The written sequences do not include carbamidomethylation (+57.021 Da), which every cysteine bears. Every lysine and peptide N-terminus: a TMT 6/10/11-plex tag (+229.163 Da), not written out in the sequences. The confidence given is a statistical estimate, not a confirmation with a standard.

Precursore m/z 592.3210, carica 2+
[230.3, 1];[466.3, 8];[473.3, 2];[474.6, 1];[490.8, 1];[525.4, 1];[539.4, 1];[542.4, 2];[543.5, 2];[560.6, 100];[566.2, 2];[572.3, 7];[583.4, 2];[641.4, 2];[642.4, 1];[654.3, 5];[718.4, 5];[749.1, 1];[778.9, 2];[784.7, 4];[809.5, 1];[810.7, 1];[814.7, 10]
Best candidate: M[Oxidation]LLDQYR - tentative, 60%
Observed mass: 1182.627 Da
Interpreted peaks:
466.3 y3
718.4 b4
583.4 parent-H2O^2
473.3 b2-NH3

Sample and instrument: This one is from Homo sapiens. Experimental condition: run type: fraction series; material: hiPSC-derived pancreatic endocrine cells and adult pancreatic islets (mixed in TMT pool); extract: basic pH reversed-phase peptide fraction. The protease here was trypsin. Instrument used: Orbitrap Fusion. Fragmentation used: CID. Expect fragment mass errors of up to 0.5 m/z.